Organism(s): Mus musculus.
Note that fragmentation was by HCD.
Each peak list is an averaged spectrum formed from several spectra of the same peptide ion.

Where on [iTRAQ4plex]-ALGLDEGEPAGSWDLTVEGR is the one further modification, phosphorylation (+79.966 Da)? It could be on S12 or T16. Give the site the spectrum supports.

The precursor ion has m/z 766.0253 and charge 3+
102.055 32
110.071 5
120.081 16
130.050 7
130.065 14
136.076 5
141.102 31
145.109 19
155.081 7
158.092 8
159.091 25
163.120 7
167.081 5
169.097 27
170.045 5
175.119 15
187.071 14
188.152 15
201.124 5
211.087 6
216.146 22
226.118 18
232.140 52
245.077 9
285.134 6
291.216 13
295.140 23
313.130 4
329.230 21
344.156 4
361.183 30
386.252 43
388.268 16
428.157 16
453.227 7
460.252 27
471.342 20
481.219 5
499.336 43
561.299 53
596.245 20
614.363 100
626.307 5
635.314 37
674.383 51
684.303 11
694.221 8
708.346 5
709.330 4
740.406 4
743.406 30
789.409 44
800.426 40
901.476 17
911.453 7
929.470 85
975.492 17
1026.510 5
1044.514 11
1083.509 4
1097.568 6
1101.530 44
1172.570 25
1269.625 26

Result: site S12, [iTRAQ4plex]-ALGLDEGEPAGS[Phospho]WDLTVEGR. The site that agrees with y5 at 561.299, y6 at 674.383 and y7 at 789.409 is S12 and not T16.

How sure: 99%
What each peak is: 175.12 (y1), 232.14 (y2), 361.18 (y3), 460.25 (y4), 561.30 (y5), 674.38 (y6), 789.41 (y7), 975.49 (y8), 684.30 (y12++), 216.15 (b1), 329.23 (b2), 386.25 (b3), 499.34 (b4), 614.36 (b5), 743.41 (b6), 800.43 (b7), 929.47 (b8), 1097.57 (b10), 158.09 (y1-NH3), 344.16 (y3-NH3), 1044.51 (y9-H3PO4), 1101.53 (y10-H3PO4), 1172.57 (y11-H3PO4), 1269.63 (y12-H3PO4), 635.31 (y12-H3PO4++), 911.45 (b8-H2O), 188.15 (a1), 471.34 (a4), 901.48 (a8), 141.10 (internal PA-CO), 169.10 (internal PA), 187.07 (internal EG), 201.12 (internal TV), 226.12 (internal PAG), 245.08 (internal DE), 694.22 (internal PAGS[Phospho]WD), 102.06 (Imm-E), 159.09 (Imm-W), 145.11 (tag ion)